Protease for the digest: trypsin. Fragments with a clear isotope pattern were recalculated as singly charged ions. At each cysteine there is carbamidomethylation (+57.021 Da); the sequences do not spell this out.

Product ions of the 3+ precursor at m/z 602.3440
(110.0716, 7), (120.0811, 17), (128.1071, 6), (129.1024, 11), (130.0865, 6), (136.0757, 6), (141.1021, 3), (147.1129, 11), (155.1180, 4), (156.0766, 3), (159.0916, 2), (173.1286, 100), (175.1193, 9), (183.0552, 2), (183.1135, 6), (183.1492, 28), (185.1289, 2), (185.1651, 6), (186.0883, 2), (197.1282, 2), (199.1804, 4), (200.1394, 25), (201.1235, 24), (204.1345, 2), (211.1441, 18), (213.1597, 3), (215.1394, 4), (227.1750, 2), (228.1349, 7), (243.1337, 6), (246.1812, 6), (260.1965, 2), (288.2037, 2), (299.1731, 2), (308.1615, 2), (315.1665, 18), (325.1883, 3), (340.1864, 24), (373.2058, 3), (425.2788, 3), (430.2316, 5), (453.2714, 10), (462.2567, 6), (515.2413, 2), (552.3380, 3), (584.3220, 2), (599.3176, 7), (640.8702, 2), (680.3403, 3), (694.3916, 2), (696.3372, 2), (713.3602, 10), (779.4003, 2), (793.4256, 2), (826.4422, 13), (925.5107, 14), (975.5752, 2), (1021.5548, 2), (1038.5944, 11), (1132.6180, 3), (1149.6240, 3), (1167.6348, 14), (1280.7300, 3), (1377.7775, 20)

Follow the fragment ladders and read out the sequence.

The uncharged mass of the precursor at m/z 602.3440 (3+) is 1804.010 Da.

y ladder, read from the C-terminal end, beginning with water plus a proton (19.018):
y1 147.1129: +128.0951 = K
y2 246.1812: +99.0683 = V
y4 462.2567: +216.0755 = a gap, perhaps D + T, or E + S
y5 599.3176: +137.0609 = H
y6 713.3602: +114.0426 = N
y7 826.4422: +113.0820 = L/I
y8 925.5107: +99.0685 = V
y9 1038.5944: +113.0837 = L/I
y10 1167.6348: +129.0404 = E
y11 1280.7300: +113.0952 = L/I
y12 1377.7775: +97.0475 = P
End of the y ladder to MH+: 427.24 = a gap, left open

b ions: N-terminus first, starting mass one proton (1.007):
b2 201.1235: +200.1162 = a gap, perhaps L/I + S, or T + V
b3 315.1665: +114.0430 = N

Across the two ladders, b 315.1665 to the complement of y 1377.7775: 113.08 = L/I

Partial sequence: [gap 200.1162]NLPLELVLNH[gap 216.0755]VK. Read L as L or I.

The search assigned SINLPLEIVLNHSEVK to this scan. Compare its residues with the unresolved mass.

The gap of 200.1162 is SI, calculated 200.116.
The gap of 216.0755 is SE, calculated 216.075.
Total: 1804.009 Da calculated, 1804.010 Da from the precursor.

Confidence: 0.99
Peak assignments:
110.0716: immonium H
129.1024: y1-H2O
130.0865: y1-NH3
147.1129: y1
173.1286: a2
183.1135: b2-H2O
183.1492: internal LP-CO
185.1651: internal IV-CO
200.1394: internal IN-CO
201.1235: b2
211.1441: internal LP
213.1597: internal IV
215.1394: internal LE-CO
228.1349: internal IN
243.1337: internal LE
246.1812: y2
315.1665: b3
325.1883: internal NLP
340.1864: internal PLE
453.2714: internal LPLE
462.2567: y4
552.3380: internal PLEIV
584.3220: y10^2
599.3176: y5
640.8702: y11^2
696.3372: y6-NH3
713.3602: y6
826.4422: y7
925.5107: y8
1038.5944: y9
1149.6240: y10-H2O
1167.6348: y10
1280.7300: y11
1377.7775: y12